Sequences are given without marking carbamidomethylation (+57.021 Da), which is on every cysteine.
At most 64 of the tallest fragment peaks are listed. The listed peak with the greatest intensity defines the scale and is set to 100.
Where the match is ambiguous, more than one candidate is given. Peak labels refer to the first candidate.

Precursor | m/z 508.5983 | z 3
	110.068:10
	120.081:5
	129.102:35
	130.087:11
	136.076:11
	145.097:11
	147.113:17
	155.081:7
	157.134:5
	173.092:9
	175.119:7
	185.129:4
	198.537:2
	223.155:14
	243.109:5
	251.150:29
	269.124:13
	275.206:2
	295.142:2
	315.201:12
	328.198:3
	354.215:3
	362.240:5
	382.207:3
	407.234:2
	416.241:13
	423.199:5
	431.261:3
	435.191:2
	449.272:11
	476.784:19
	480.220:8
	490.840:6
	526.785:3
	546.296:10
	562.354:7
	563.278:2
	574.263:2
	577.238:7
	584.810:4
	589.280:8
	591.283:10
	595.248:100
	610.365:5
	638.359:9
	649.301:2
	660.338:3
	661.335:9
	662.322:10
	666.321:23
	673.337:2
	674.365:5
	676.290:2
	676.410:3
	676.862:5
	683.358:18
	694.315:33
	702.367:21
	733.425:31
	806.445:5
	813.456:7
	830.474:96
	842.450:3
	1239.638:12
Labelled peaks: y1 = 147.113, y2 = 275.206, y3 = 362.240, y4 = 449.272, y5 = 562.354, y7 = 733.425, y8 = 830.474, b2 = 251.150, b4 = 423.199, b5 = 480.220, b6 = 595.248, b7 = 694.315, y1-H2O = 129.102, y1-NH3 = 130.087, y4-H2O = 431.261, y8-NH3 = 813.456, b6-H2O = 577.238, a2 = 223.155, a7 = 666.321, PG internal = 155.081, PGN internal = 269.124, PGNL internal = 382.207
Possible peptides:
#1 HLGDGDVPGNLSSKK (prob. 0.99)
Chemical formula: C64H106N20O23 | Monoisotopic mass: 1522.7740 Da | Share of listed intensity explained: 62% | Protein match: DNA/RNA-binding protein Alba-like domain-containing protein (SMACR_06311, A0A8S8ZYY5) | Taxon: Sordaria macrospora | Measured neutral mass: 1522.773 Da

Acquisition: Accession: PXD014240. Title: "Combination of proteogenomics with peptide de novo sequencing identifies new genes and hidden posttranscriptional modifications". Organism of origin: Sordaria macrospora. Sample conditions: strain: R19027 (wild type); genotype: wild type; genome: PRJNA391581; material: mycelium; time: 7 days; medium: BMM liquid medium; method: trypsin digestion, pH 8. enzyme=trypsin.